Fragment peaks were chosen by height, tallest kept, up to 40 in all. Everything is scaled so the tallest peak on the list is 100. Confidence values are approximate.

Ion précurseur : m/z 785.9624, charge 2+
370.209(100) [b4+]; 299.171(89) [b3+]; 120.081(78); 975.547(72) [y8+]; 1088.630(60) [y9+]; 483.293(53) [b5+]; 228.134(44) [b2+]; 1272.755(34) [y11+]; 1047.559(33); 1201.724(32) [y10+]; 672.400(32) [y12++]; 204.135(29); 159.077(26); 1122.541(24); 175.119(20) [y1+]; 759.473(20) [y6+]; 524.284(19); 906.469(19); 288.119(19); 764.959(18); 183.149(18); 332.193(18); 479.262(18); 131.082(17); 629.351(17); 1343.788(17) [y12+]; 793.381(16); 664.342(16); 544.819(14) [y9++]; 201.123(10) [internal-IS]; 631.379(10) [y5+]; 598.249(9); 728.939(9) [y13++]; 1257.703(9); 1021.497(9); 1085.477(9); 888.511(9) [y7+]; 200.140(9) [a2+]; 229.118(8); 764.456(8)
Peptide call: (carb)-AIAALISEKLETLR
Match confidence: 99%
Mods: carbamylation on the N-terminus; Elemental formula: C69H123N19O22; Precursor error: +0.8 ppm; Share of listed intensity explained: 59%; Backbone bonds with an ion: 10 of 13; Taxon: Homo sapiens; Neutral mass: 1569.910 Da; Order not fixed by the main ion series: L10-L13

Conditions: Species: Homo sapiens. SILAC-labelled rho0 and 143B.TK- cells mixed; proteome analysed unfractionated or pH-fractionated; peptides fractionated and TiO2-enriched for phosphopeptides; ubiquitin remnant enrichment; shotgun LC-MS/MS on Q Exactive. Recorded for this sample: material: cells; strain: 143B.TK- and its rho0 derivative (mixed); method: SILAC labelling, Q Exactive; silac mix: rho0 cells versus parental 143B.TK- cells. Digestion of the proteins employed trypsin. Dissociation method: HCD.